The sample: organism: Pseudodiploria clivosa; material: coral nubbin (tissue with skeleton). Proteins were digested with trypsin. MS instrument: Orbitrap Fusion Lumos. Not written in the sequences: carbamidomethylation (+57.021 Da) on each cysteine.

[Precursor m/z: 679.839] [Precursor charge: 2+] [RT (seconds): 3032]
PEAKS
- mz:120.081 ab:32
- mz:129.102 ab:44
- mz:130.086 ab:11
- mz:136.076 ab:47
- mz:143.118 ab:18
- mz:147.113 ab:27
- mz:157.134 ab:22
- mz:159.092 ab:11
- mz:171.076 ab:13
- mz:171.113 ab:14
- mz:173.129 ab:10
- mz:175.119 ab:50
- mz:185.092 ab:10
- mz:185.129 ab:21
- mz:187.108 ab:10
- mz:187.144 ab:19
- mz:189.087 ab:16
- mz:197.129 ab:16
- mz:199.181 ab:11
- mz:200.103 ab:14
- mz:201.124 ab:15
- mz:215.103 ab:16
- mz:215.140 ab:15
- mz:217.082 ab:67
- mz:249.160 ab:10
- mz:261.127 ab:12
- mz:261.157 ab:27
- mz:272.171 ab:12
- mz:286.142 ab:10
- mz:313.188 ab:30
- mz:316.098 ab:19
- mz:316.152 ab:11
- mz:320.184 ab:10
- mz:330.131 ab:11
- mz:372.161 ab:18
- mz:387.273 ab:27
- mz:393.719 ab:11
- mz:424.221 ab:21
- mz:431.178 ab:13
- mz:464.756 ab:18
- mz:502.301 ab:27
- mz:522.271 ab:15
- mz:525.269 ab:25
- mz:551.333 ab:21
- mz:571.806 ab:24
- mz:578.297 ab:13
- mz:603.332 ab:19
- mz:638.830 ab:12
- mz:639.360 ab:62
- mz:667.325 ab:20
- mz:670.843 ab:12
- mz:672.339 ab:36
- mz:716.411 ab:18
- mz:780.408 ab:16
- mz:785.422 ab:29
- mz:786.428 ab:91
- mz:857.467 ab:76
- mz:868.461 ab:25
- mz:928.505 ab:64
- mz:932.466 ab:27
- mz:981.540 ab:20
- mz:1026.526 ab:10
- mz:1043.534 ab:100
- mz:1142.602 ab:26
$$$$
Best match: TN[+0.9840]VDAAFHN[+0.9840]LVR (prob. 0.98)
Modifications: deamidation on N2 and deamidation on N9
Formula: C59H91N17O20
Monoisotopic mass: 1357.6626 Da
Matched intensity: 50%
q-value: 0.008
Observed mass: 1357.663 Da
Peak identities:
y1+: 175.12
y3+: 387.27
y4+: 502.30
y5+: 639.36
y6+: 786.43
y6++: 393.72
y7+: 857.47
y8+: 928.51
y8++: 464.76
y9+: 1043.53
y9++: 522.27
y10+: 1142.60
y10++: 571.81
b2+: 217.08
b3+: 316.15
b4+: 431.18
a2+: 189.09
parent-H2O++: 670.84
internal N[+0.9840]V-CO: 187.11
internal N[+0.9840]V: 215.10
internal VDA: 286.14
internal N[+0.9840]VD: 330.13
Imm-F: 120.08